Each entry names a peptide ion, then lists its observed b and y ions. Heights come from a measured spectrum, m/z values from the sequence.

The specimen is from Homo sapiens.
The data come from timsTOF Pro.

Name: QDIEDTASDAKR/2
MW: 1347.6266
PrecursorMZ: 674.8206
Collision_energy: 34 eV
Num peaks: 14
244.09 57 b2
303.21 50 y2
357.18 50 b3
374.25 64 y3
486.22 65 b4
489.28 52 y4
576.31 53 y5
601.25 21 b5
647.35 100 y6
748.39 86 y7
863.42 82 y8
992.46 74 y9
1105.55 44 y10
1220.58 19 y11

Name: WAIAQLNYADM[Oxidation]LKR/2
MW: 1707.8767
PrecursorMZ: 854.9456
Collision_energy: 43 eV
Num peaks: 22
258.12 100 b2
303.21 17 y2
371.21 39 b3
416.30 13 y3
442.24 35 b4
563.33 15 y4
570.30 45 b5
678.36 18 y5
683.39 35 b6
749.40 66 y6
797.43 20 b7
912.46 20 y7
960.49 20 b8
1026.50 28 y8
1031.53 22 b9
1139.59 29 y9
1146.56 32 b10
1267.65 14 y10
1293.59 10 b11
1338.68 21 y11
1451.77 12 y12
1522.80 10 y13

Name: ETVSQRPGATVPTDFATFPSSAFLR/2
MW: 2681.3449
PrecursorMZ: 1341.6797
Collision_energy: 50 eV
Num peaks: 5
593.34 98 y5
777.43 24 y7
855.43 44 b8
1096.58 60 y10
1243.65 100 y11

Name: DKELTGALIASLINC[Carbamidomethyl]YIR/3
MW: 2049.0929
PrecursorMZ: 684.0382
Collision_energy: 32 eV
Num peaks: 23
244.13 30 b2
288.20 68 y2
373.17 100 b3
451.27 39 y3
471.27 58 b9^2
486.26 35 b4
506.79 97 b10^2
587.30 25 b5
611.30 49 y4
715.36 27 b7
725.34 48 y5
800.42 96 b15^2
828.45 98 b8
838.42 63 y6
839.47 72 y15^2
941.53 63 b9
951.51 12 y7
1012.57 36 b10
1038.54 33 y8
1099.60 43 b11
1109.58 24 y9
1212.68 10 b12
1325.77 38 b13

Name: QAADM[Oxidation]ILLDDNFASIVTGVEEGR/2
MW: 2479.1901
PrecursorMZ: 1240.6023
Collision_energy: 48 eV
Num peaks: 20
232.14 49 y2
361.18 37 y3
490.23 100 y4
533.20 17 b5
589.29 11 y5
646.29 89 b6
646.32 24 y6
747.36 82 y7
759.37 8 b7
846.43 71 y8
872.45 55 b8
959.52 36 y9
987.48 44 b9
1046.55 32 y10
1102.51 8 b10
1117.58 8 y11
1216.55 18 b11
1264.65 19 y12
1434.66 16 b13
1493.72 30 y14

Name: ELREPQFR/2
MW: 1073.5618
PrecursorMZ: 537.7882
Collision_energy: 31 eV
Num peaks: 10
322.19 39 y2
399.24 29 b3
450.25 7 y3
528.28 48 b4
547.30 100 y4
625.33 20 b5
676.34 55 y5
753.39 42 b6
832.44 27 y6
900.46 7 b7